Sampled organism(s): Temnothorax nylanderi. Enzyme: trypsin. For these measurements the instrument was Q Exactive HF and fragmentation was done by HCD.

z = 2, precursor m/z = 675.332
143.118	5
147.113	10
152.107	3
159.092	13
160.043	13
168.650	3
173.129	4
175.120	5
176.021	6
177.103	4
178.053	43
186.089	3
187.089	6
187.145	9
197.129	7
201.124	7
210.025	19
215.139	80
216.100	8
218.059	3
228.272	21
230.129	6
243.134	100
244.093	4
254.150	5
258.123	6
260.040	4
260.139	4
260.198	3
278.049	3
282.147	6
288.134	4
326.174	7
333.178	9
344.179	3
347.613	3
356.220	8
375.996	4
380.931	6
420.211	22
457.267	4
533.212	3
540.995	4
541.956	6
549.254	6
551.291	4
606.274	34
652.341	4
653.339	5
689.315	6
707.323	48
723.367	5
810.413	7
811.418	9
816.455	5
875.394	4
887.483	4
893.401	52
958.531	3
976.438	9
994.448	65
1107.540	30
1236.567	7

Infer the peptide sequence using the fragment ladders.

Precursor m/z = 675.332, charge = 2+, neutral mass = 1348.649 Da.

Reading from the C-terminal end, the y series starts at water plus a proton (19.018):
y1 147.113: +128.095 = K
y(n) 333.178: +186.065 = tentatively W, or A + D, or E + G, order unknown
y(n) 420.211: +87.033 = S
y(n) 549.254: +129.043 = E
y(n) 606.274: +57.020 = G
y(n) 707.323: +101.049 = T
y(n) 893.401: +186.078 = W
y(n) 994.448: +101.047 = T
y(n) 1107.540: +113.092 = L/I
y(n) 1236.567: +129.027 = E
Subtract the last y ion from the whole peptide (MH+): 113.09 = L/I

b series | from N-terminus | start H+ (1.007):
b2 243.134: +242.127 = tentatively E + L/I, or K + N, order unknown
b3 356.220: +113.086 = L/I
b4 457.267: +101.047 = T

Combined: LELTWTGES{186.065}K. These steps give only the mass of each gap. Any L could be I.

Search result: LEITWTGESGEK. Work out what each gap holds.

186.065 Da is GE, whose residues add up to 186.064.
Peptide mass: 1348.651 Da (calculated).

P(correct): 99%
Matched peaks:
b2	243.13
a2	215.14
y9	994.45
y8	893.40
y7	707.32
y6	606.27
y10	1107.54
y4	420.21
imm W	159.09
y1	147.11
y3	333.18
y9-H2O	976.44
b3	356.22
y11	1236.57
y7-H2O	689.32
y5	549.25
y8-H2O	875.39
int. TW-CO	260.14
b4	457.27
int. TW	288.13